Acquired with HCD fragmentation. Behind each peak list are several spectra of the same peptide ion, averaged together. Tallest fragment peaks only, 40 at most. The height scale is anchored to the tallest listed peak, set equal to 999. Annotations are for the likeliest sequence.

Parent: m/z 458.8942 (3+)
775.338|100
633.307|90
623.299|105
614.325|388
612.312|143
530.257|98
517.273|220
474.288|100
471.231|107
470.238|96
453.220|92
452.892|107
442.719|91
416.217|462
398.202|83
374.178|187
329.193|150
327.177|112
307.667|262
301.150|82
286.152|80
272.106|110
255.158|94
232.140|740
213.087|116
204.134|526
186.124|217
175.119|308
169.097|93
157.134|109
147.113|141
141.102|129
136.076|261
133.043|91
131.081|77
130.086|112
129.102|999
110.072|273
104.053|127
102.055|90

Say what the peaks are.
y1: 147.11
y2: 204.13
y4: 416.22
y5: 530.26
y7: 775.34
b2: 186.12
b3: 301.15
y1-H2O: 129.10
y1-NH3: 130.09
y4-H2O: 398.20
b2-NH3: 169.10
b8-H2O^2+: 471.23
p-H2O^3+: 452.89
p-NH3^3+: 453.22
Imm-M: 104.05

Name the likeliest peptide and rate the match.
KGDLK(+58.01)NMNPDGK
Match probability: 99%

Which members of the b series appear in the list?
b2 and b3.

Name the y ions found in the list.
y1, y2, y4, y5 and y7.

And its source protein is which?
Large ribosomal subunit assembly factor BipA (bipA, P0DTT0), residues 423 to 434.